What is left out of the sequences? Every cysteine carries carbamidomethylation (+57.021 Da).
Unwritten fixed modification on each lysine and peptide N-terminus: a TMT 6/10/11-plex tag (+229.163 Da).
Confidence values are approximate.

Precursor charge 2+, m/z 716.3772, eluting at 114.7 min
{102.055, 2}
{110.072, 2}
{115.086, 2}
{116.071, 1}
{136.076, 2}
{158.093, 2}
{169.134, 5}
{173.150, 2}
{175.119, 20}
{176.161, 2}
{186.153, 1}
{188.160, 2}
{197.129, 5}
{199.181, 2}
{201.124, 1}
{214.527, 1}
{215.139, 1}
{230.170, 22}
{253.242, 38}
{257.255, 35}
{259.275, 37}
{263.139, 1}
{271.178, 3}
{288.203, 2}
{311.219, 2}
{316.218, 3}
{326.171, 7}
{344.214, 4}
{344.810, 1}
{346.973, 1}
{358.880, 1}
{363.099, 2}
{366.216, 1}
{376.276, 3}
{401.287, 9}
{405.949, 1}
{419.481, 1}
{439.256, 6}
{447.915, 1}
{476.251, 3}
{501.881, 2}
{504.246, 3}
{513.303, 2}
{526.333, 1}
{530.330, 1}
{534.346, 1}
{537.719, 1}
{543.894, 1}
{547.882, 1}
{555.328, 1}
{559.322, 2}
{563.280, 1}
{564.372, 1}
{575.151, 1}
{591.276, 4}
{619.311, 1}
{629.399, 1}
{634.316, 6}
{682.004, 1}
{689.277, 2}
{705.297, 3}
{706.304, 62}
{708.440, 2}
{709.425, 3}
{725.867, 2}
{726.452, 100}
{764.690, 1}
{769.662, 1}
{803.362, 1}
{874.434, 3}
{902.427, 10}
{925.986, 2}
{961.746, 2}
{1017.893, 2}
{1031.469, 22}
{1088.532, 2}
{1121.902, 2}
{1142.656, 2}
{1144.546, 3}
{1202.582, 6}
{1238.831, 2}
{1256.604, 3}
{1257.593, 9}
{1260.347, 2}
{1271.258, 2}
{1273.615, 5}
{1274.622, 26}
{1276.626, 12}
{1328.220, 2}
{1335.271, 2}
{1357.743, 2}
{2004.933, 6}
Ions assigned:
m/z 726.452: y6
m/z 706.304: b4
m/z 1031.469: b7
m/z 230.170: intact tag
m/z 175.119: y1
m/z 902.427: b6
m/z 401.287: y3
m/z 326.171: int. PVE
m/z 439.256: int. PVEL
m/z 169.134: int. PV-CO
m/z 197.129: int. PV
m/z 344.214: b1
m/z 591.276: b3
m/z 504.246: b2
m/z 316.218: a1
m/z 1144.546: b8
m/z 271.178: y2-NH3
m/z 874.434: a6
m/z 709.425: y6-NH3
m/z 476.251: a2
m/z 158.093: y1-NH3
m/z 689.277: b4-NH3
m/z 1088.532: y9
m/z 708.440: y6-H2O
m/z 288.203: y2
m/z 513.303: y4-NH3
m/z 363.099: int. CSD
m/z 102.055: imm. E
m/z 803.362: b5
m/z 530.330: y4
m/z 629.399: y5
m/z 563.280: a3
Candidates:
- NCSDPVELLR (prob. 0.99)
Chemical formula: C57[13C]4H103N16[15N]O20S
Monoisotopic mass: 1430.7391 Da
Error: +0.6 ppm
Intensity explained: 55%
Bonds covered: 9 of 9
Order not fixed by the main ion series: none

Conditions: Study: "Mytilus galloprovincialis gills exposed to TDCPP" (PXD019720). Derived from Mytilus galloprovincialis. Sample details: run type: fraction series; material: gills; mixed conditions: control, solvent control (acetone) and TDCPP 10 µg/L at 7 and 28 days; extract: high pH reversed-phase peptide fraction; fraction: fraction 3. The proteins had been digested by trypsin. Analysis was carried out on LTQ Orbitrap Elite.